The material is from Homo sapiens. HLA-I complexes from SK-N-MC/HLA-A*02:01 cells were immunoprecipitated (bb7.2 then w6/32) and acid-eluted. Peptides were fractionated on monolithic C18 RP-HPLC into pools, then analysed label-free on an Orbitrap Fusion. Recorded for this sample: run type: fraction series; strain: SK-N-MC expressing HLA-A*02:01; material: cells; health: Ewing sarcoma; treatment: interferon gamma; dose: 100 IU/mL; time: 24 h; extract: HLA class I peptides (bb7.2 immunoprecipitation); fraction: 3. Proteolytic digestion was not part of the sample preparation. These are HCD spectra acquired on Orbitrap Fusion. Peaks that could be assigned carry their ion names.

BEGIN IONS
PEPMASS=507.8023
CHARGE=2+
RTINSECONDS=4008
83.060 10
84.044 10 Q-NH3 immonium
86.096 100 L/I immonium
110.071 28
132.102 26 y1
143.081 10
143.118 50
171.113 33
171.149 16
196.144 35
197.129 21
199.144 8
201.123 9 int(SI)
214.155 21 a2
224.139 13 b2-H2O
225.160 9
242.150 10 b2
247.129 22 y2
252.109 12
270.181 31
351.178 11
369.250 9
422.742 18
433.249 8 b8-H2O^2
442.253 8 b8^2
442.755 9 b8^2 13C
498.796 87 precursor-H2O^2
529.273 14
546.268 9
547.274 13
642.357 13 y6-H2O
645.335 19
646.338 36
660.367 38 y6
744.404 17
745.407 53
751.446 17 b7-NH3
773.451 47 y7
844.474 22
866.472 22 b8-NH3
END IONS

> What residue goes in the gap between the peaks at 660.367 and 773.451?
The step is 113.084; leucine or isoleucine (L/I) has residue mass 113.084 and matches it.

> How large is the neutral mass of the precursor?
1013.590 Da, i.e. (m/z − 1.00728) × 2.

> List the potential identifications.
{"QLLGRSIDL": 0.98}
Looks chimeric with: GLVVVNHYL [z=2] - b2 171.113, b3 270.181, b4 369.250, y4 546.268, y5 645.335, y6 744.404